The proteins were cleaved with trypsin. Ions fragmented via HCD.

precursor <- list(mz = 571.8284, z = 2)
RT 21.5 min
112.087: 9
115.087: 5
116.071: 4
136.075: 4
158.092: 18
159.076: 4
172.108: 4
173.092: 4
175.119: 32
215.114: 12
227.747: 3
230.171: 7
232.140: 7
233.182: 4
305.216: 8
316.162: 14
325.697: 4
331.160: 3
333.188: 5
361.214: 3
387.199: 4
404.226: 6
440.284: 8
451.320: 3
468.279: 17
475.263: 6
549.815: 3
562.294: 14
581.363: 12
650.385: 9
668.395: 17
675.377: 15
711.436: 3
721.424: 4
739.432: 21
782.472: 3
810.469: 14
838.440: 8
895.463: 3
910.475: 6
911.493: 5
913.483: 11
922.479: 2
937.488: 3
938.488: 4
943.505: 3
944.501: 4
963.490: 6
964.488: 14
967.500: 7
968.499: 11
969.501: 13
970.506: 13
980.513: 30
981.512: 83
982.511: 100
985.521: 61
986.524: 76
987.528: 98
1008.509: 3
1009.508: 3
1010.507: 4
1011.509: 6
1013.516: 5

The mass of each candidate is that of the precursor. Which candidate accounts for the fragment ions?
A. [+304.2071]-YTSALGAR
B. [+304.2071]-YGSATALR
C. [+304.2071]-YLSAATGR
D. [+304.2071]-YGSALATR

C - [+304.2071]-YLSAATGR.

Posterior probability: 0.99
Peak assignments:
y1 +R	175.119
y2 +G	232.140
y3 +T	333.188
y4 +A	404.226
y5 +A	475.263
y6 +S	562.294
y7 +L	675.377
b1 +[+304.2071]-Y	468.279
b2 +L	581.363
b3 +S	668.395
b4 +A	739.432
b5 +A	810.469
y1-NH3	158.092
y2-NH3	215.114
y3-NH3	316.162
y4-NH3	387.199
b3-H2O	650.385
b4-H2O	721.424
a1	440.284
a4	711.436
a5	782.472
int SAAT	331.160
immonium R-NH3	112.087
immonium Y	136.075
cleaved tag	305.216